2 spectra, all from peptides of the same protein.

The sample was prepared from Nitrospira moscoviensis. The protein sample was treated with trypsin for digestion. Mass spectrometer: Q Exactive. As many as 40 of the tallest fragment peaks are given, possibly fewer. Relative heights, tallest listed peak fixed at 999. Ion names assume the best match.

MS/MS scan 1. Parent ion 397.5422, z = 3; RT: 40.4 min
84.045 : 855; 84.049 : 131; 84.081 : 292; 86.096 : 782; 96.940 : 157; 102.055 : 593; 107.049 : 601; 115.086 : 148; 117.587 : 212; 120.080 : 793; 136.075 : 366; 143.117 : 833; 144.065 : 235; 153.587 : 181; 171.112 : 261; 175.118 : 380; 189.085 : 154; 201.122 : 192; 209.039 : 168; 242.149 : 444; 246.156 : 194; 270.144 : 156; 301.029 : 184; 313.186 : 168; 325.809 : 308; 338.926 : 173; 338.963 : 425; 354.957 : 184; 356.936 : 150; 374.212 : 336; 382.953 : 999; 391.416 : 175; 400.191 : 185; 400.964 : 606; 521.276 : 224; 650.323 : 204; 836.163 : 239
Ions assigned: 175.12 [y1], 246.16 [y2], 374.21 [y3], 521.28 [y4], 650.32 [y5], 171.11 [b2], 242.15 [b3], 313.19 [b4], 143.12 [a2], 84.05 [immonium E-H2O], 102.06 [immonium E], 120.08 [immonium F]
Best match: AVAAVEEFQAR
Conf.: 0.99

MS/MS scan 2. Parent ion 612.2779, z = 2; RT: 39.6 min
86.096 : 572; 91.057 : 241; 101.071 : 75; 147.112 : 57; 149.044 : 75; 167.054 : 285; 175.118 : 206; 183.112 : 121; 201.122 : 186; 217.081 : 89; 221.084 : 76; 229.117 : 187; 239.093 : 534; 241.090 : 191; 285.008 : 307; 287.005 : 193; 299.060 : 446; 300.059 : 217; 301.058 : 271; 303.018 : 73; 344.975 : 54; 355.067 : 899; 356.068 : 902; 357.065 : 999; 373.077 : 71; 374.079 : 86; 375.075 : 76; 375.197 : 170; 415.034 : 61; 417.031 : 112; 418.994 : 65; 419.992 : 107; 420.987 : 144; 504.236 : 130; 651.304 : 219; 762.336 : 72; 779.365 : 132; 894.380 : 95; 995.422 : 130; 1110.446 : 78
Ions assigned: 175.12 [y1], 375.20 [y3], 504.24 [y4], 651.30 [y5], 779.37 [y6], 229.12 [b2], 762.34 [y6-NH3], 201.12 [a2], 86.10 [immonium L/I], 101.07 [immonium Q]
Best match: LDTDQFEAER
Conf.: 0.99

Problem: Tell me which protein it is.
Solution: RND efflux system, outer membrane factor lipoprotein (ttgC, A0A0K2G6B8).

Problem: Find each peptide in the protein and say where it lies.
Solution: AVAAVEEFQAR (83-93), LDTDQFEAER (219-228).

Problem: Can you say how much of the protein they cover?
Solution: They cover 4% of the protein, 21 of its 478 residues.